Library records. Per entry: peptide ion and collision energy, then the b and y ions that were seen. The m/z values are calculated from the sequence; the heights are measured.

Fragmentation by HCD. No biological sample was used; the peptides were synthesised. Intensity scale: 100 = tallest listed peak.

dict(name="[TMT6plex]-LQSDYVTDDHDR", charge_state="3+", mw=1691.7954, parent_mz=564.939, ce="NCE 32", moz=[175.119, 214.106, 271.620, 290.146, 329.133, 343.254, 379.657, 427.205, 429.191, 471.313, 510.723, 542.232, 558.345, 657.259, 673.372, 758.306, 759.849, 836.435, 857.375, 935.504, 1020.438, 1151.578, 1266.605], I=[15, 4, 5, 5, 4, 6, 23, 26, 6, 13, 2, 19, 6, 25, 100, 89, 2, 70, 18, 11, 4, 2, 2], ann=["y1", "y3²⁺", "y4²⁺", "y2", "y5²⁺", "b1", "y6²⁺", "y3", "y7²⁺", "b2", "y8²⁺", "y4", "b3", "y5", "b4", "y6", "b11²⁺", "b5", "y7", "b6", "y8", "b8", "b9"])

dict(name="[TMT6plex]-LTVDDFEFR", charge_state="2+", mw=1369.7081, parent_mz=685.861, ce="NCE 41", moz=[175.119, 322.187, 343.254, 444.302, 451.230, 543.370, 598.298, 658.397, 713.325, 773.424, 828.352, 920.493, 927.421, 1028.468, 1049.535], I=[64, 100, 35, 31, 5, 14, 76, 33, 42, 95, 7, 16, 5, 14, 11], ann=["y1", "y2", "b1", "b2", "y3", "b3", "y4", "b4", "y5", "b5", "y6", "b6", "y7", "y8", "b7"])

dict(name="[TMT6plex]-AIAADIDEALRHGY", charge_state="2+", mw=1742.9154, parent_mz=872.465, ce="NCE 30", moz=[182.081, 301.207, 376.162, 414.291, 485.328, 532.263, 556.366, 645.347, 671.393, 684.888, 716.384, 722.365, 753.417, 781.928, 784.477, 845.426, 899.504, 960.453, 1028.546, 1073.537, 1099.583, 1188.564, 1212.667, 1259.601, 1330.639, 1368.768, 1443.723], I=[3, 87, 40, 78, 49, 11, 25, 9, 98, 73, 34, 8, 29, 31, 17, 100, 74, 14, 19, 56, 9, 15, 6, 19, 31, 5, 16], ann=["y1", "b1", "y3", "b2", "b3", "y4", "b4", "y5", "b5", "b11²⁺", "y6", "y13²⁺", "b12²⁺", "b13²⁺", "b6", "y7", "b7", "y8", "b8", "y9", "b9", "y10", "b10", "y11", "y12", "b11", "y13"])

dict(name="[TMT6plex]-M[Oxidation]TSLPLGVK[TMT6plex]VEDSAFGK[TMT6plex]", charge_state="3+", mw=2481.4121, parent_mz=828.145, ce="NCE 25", moz=[376.276, 377.206, 433.297, 565.285, 580.366, 651.403, 678.369, 701.431, 719.919, 738.435, 750.965, 769.453, 775.422, 797.964, 815.486, 853.462, 873.000, 903.032, 916.516, 952.034, 959.574, 982.504, 1003.090, 1025.568, 1053.614, 1081.573], I=[3, 10, 8, 4, 10, 3, 16, 12, 7, 71, 18, 4, 9, 10, 15, 10, 100, 32, 5, 6, 6, 9, 13, 10, 21, 8], ann=["y1", "b1", "y2", "b3", "y3", "y4", "b4", "b9²⁺", "y9²⁺", "y5", "b10²⁺", "y10²⁺", "b5", "y11²⁺", "b11²⁺", "y6", "b12²⁺", "y13²⁺", "b13²⁺", "b14²⁺", "y14²⁺", "y7", "y15²⁺", "b15²⁺", "y16²⁺", "y8"])

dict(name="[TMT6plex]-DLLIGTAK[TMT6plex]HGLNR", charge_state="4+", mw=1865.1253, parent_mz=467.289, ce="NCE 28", moz=[175.119, 289.162, 298.667, 318.533, 342.212, 345.197, 375.895, 394.902, 402.246, 432.596, 458.281, 459.267, 469.962, 470.291, 477.296, 488.969, 512.814, 563.338, 564.678, 571.365, 591.849, 596.326, 635.910, 648.391, 684.449, 741.471], I=[3, 1, 9, 2, 3, 4, 6, 14, 2, 15, 39, 19, 6, 5, 12, 3, 17, 17, 1, 70, 100, 8, 12, 23, 7, 5], ann=["y1", "y2", "y5²⁺", "y6³⁺", "y7³⁺", "b1", "y8³⁺", "y9³⁺", "y3", "y10³⁺", "b2", "y4", "b9³⁺", "y11³⁺", "y6²⁺", "b10³⁺", "y7²⁺", "y8²⁺", "b12³⁺", "b3", "y9²⁺", "y5", "b8²⁺", "y10²⁺", "b4", "b5"])

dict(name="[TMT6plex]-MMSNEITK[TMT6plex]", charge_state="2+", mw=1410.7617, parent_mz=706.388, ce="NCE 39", moz=[361.211, 376.276, 477.323, 492.251, 579.283, 590.407, 693.326, 719.450, 822.369, 833.493, 920.525, 935.453, 1036.500, 1051.566], I=[100, 79, 77, 46, 20, 37, 28, 15, 69, 11, 20, 22, 7, 18], ann=["b1", "y1", "y2", "b2", "b3", "y3", "b4", "y4", "b5", "y5", "y6", "b6", "b7", "y7"])

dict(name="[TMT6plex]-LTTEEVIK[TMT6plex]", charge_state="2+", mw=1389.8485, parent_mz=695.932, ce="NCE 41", moz=[343.254, 376.276, 444.302, 489.360, 545.350, 588.428, 674.392, 717.471, 803.435, 846.513, 902.503, 947.561, 1015.587, 1048.609], I=[68, 100, 34, 56, 18, 32, 41, 21, 91, 12, 53, 16, 18, 26], ann=["b1", "y1", "b2", "y2", "b3", "y3", "b4", "y4", "b5", "y5", "b6", "y6", "b7", "y7"])

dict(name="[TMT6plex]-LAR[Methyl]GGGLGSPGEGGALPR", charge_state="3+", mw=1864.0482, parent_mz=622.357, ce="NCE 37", moz=[175.119, 257.161, 272.172, 292.708, 321.218, 343.254, 349.729, 378.240, 385.256, 414.291, 427.230, 434.782, 456.293, 463.293, 470.746, 506.809, 513.314, 555.335, 570.336, 583.846, 648.367, 676.878, 699.378, 705.389, 740.907, 755.473, 756.400, 761.908, 797.449, 853.453, 868.557, 925.578, 940.485, 997.506, 1012.610, 1110.590, 1166.684, 1167.612, 1224.633, 1281.655, 1480.807], I=[32, 1, 45, 12, 3, 11, 2, 7, 11, 8, 89, 8, 10, 27, 8, 75, 15, 3, 100, 26, 52, 17, 26, 86, 82, 3, 73, 8, 18, 84, 3, 7, 11, 17, 24, 3, 2, 2, 3, 6, 2], ann=["y1", "y5²⁺", "y2", "b3²⁺", "b4²⁺", "b1", "b5²⁺", "b6²⁺", "y3", "b2", "y9²⁺", "b7²⁺", "y4", "b8²⁺", "y10²⁺", "b9²⁺", "y5", "b10²⁺", "y6", "b11²⁺", "b12²⁺", "b13²⁺", "y7", "b14²⁺", "b15²⁺", "b6", "y8", "y17²⁺", "b16²⁺", "y9", "b7", "b8", "y10", "y11", "b9", "y12", "b11", "y13", "y14", "y15", "b15"])

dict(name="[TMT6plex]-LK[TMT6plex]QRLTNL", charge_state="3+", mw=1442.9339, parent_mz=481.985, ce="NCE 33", moz=[132.102, 246.145, 343.254, 347.193, 350.760, 414.789, 492.840, 551.351, 599.905, 656.927], I=[58, 42, 45, 16, 100, 84, 26, 47, 32, 45], ann=["y1", "y2", "b1", "y3", "b2²⁺", "b3²⁺", "b4²⁺", "y7²⁺", "b6²⁺", "b7²⁺"])

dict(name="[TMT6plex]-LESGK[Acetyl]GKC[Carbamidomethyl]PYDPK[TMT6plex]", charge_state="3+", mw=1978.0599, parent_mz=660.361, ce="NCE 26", moz=[237.168, 376.276, 424.739, 473.328, 486.290, 504.755, 566.305, 588.355, 614.831, 682.366, 696.363, 751.419, 753.877, 754.392, 848.472, 971.572, 1008.502, 1131.603], I=[4, 6, 18, 100, 10, 7, 28, 25, 2, 5, 10, 5, 18, 15, 31, 5, 6, 6], ann=["y2²⁺", "y1", "y5²⁺", "y2", "b7²⁺", "y6²⁺", "b8²⁺", "y3", "b9²⁺", "y9²⁺", "b10²⁺", "y4", "b11²⁺", "y11²⁺", "y5", "b7", "y6", "b8"])

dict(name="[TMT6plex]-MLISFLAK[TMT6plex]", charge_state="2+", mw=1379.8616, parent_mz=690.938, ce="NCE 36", moz=[361.211, 376.276, 447.313, 474.295, 560.397, 587.379, 674.411, 707.465, 794.497, 821.479, 907.581, 934.563, 1005.600, 1020.665], I=[60, 32, 43, 78, 30, 56, 37, 26, 100, 32, 52, 35, 28, 45], ann=["b1", "y1", "y2", "b2", "y3", "b3", "b4", "y4", "y5", "b5", "y6", "b6", "b7", "y7"])

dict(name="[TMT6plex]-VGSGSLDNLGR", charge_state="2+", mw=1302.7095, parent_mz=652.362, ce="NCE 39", moz=[175.119, 232.140, 329.239, 345.224, 386.260, 459.267, 473.292, 530.314, 574.294, 617.346, 687.378, 730.430, 774.410, 831.432, 845.457, 918.464, 959.500, 975.485, 1072.584, 1129.605], I=[32, 8, 33, 7, 11, 100, 8, 8, 4, 23, 2, 10, 2, 5, 43, 5, 22, 28, 3, 7], ann=["y1", "y2", "b1", "y3", "b2", "y4", "b3", "b4", "y5", "b5", "y6", "b6", "y7", "y8", "b7", "y9", "b8", "y10", "b9", "b10"])

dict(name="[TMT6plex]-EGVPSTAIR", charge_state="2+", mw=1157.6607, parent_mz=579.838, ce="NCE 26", moz=[175.119, 359.213, 416.234, 515.303, 644.373, 699.387, 743.441, 800.462, 871.472, 984.556], I=[89, 40, 14, 100, 91, 10, 9, 69, 70, 73], ann=["y1", "b1", "b2", "b3", "y6", "b5", "y7", "y8", "b7", "b8"])